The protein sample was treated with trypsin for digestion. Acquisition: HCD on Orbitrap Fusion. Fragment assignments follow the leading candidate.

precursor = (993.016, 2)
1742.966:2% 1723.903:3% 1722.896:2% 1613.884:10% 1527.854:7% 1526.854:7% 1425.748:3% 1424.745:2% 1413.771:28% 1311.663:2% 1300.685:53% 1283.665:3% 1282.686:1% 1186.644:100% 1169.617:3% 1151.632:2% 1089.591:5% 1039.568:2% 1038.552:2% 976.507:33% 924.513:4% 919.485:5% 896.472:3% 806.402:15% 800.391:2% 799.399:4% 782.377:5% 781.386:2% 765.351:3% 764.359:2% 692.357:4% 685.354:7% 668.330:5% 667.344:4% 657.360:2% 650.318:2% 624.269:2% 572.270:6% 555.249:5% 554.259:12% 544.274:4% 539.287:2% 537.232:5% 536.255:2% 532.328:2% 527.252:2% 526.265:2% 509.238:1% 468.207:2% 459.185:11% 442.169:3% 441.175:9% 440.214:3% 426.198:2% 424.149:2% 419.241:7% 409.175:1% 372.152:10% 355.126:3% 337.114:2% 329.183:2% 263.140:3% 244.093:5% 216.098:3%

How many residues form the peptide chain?
17 amino acid residues.

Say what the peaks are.
y2 263.14
y3 419.24
y4 532.33
y5 692.36
y6 806.40
y7 919.49
y8 976.51
y9 1089.59
y10 1186.64
y11 1300.69
y12 1413.77
y13 1526.85
y14 1613.88
b2 244.09
b3 372.15
b4 459.19
b5 572.27
b6 685.35
b7 799.40
b15 1722.90
y10-NH3 1169.62
y11-NH3 1283.67
b3-NH3 355.13
b4-H2O 441.18
b5-H2O 554.26
b6-H2O 667.34
b6-NH3 668.33
b7-H2O 781.39
b7-NH3 782.38
a2 216.10
a5 544.27
a6 657.36
internal QSL 329.18
y13 M+1 1527.85
b15 M+1 1723.90

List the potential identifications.
NEQSLLNPIGINC[Carbamidomethyl]IRPF
Confidence: 99%

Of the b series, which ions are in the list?
b2, b3, b4, b5, b6, b7 and b15.